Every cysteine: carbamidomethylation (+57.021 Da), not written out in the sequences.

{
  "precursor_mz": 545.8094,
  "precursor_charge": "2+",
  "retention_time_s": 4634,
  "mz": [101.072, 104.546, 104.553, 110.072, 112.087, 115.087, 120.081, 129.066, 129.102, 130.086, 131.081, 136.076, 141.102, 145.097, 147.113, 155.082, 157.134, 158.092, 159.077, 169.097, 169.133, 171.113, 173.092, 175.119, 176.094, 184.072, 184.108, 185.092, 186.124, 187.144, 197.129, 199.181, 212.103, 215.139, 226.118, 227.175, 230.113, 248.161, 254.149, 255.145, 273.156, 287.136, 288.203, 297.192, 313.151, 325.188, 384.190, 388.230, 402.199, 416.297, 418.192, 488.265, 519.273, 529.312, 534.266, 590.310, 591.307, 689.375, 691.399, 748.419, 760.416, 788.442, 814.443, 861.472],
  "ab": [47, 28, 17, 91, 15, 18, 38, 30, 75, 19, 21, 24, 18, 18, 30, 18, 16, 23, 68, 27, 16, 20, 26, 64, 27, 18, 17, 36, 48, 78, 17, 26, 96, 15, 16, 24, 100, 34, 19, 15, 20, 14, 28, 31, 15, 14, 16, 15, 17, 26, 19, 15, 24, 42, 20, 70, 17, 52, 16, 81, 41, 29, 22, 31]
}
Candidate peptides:
1) GATLGAGTTLTK	confident
Modifications: none; Formula: C46H83N13O17; Monoisotopic mass: 1089.6030 Da; Explained intensity: 27%; Cleavages seen: 6 of 11; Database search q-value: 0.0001; Protein match: Bifunctional protein GlmU (glmU, Q7WE21); Measured neutral mass: 1089.604 Da
Matched peaks: 147.113 is y(1), 248.161 is y(2), 691.399 is y(7), 748.419 is y(8), 129.066 is b(2), 230.113 is b(3), 129.102 is y(1)-H2O, 130.086 is y(1)-NH3, 212.103 is b(3)-H2O, 325.188 is b(4)-H2O, 101.072 is a(2), 287.136 is int GAGT

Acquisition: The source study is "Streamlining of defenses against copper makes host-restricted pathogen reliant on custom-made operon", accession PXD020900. Material from Bordetella bronchiseptica was analysed. Experimental condition: material: cells; medium: Stainer-Scholte medium. Proteolysis was carried out with trypsin. Mass spectrometer used: Q Exactive.